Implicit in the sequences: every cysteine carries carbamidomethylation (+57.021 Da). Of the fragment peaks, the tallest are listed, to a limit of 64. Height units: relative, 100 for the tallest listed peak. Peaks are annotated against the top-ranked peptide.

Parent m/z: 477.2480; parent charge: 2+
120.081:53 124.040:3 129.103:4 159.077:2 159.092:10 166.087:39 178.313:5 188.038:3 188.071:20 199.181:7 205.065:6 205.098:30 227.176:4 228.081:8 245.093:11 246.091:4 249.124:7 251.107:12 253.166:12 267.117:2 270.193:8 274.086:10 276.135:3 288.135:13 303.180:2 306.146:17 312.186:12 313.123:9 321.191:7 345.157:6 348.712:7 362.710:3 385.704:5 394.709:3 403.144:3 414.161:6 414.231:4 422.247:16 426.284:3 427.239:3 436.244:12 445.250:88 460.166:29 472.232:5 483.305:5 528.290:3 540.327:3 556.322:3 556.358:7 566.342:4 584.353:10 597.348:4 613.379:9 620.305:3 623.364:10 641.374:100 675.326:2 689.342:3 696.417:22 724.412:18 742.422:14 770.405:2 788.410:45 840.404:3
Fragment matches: y1 166.087; y2 313.123; y8 840.404; b2 270.193; b4 426.284; b5 483.305; b6 584.353; b7 641.374; b7++ 321.191; b8 788.410; b8++ 394.709; y2-CH4SO 249.124; y3-CH4SO 306.146; y7-CH4SO 620.305; b2-NH3 253.166; b6-H2O 566.342; b7-H2O 623.364; b7-H2O++ 312.186; b8-CH4SO 724.412; b8-H2O 770.405; b8-H2O++ 385.704; a6 556.358; a7 613.379; parent-CH4SO++ 445.250; internal GT 159.077; internal GM[+15.9949] 205.065; imm F 120.081
First choice: IRVGGTGM[+15.9949]F, probability 99%
Molecular formula: C41H68N12O12S
Precursor mass error: +1.5 ppm
Matched intensity: 62%
From protein: Uromodulin (UMOD, P07911)
Residues: 448-456
Organism: Homo sapiens
Precursor neutral mass: 952.481 Da
Cleavage: one end was not made by the enzyme

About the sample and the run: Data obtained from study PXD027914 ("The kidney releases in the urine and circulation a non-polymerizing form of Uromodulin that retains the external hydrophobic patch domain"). Organism of origin: Homo sapiens. The sample: method: Orbitrap Fusion Lumos, chymotrypsin digest, EThcD. Proteins were digested with chymotrypsin. The spectra were recorded with HCD fragmentation.